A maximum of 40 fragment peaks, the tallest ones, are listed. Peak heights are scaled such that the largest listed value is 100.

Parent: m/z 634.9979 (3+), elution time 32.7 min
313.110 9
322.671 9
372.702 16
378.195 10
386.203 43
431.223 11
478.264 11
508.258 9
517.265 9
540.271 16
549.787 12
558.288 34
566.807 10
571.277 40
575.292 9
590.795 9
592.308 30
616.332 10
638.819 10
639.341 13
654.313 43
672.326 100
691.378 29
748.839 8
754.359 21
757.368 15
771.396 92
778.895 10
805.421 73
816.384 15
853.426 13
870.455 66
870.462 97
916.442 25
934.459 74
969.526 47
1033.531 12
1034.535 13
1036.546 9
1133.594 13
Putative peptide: NVKDNTVVVENVNMVTK
Reliability: 99%
Runners-up: none
Modifications: none
Elemental formula: C80H139N23O28S
Monoisotopic mass: 1901.9881 Da
Mass error: -8.5 ppm
Cleavages seen: 10 of 16
Neutral mass: 1901.972 Da
Fragment matches:
478.264: y4
592.308: y5
691.378: y6
805.421: y7
934.459: y8
1033.531: y9
517.265: y9^2
566.807: y10^2
616.332: y11^2
571.277: b5
672.326: b6
771.396: b7
386.203: b7^2
870.462: b8
969.526: b9
549.787: b10^2
778.895: b14^2
575.292: y5-NH3
916.442: y8-H2O
508.258: y9-H2O^2
558.288: y10-NH3^2
654.313: b6-H2O
754.359: b7-NH3
853.426: b8-NH3
1034.535: y9 isotope

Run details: enzyme=trypsin.